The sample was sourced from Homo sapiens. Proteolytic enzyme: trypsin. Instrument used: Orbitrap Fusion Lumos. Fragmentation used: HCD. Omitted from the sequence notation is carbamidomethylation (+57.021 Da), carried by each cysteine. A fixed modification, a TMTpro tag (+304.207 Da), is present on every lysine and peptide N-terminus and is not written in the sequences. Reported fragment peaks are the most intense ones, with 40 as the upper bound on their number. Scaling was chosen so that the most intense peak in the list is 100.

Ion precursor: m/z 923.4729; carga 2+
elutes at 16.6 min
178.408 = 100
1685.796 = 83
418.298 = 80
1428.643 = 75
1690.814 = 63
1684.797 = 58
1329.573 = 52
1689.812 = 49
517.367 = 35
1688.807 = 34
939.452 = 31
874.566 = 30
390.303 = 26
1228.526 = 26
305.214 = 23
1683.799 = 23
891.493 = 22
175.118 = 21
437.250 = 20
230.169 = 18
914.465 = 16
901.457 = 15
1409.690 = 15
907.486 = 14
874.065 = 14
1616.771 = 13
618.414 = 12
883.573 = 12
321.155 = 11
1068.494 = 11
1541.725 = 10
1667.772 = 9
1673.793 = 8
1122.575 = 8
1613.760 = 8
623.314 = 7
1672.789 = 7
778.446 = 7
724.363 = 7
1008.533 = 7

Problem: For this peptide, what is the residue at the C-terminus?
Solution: Arginine, R.

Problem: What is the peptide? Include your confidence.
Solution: IVTCETNTGEVYR (prob. 0.99)

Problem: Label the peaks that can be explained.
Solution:
175.118  y1
305.214  whole tag
321.155  y2-NH3
390.303  a1
418.298  b1
437.250  y3
517.367  b2
618.414  b3
623.314  y5
724.363  y6
778.446  b4
907.486  b5
914.465  prec-H2O^2+
939.452  y8
1008.533  b6
1068.494  y9
1122.575  b7
1228.526  y10
1329.573  y11
1409.690  b10
1428.643  y12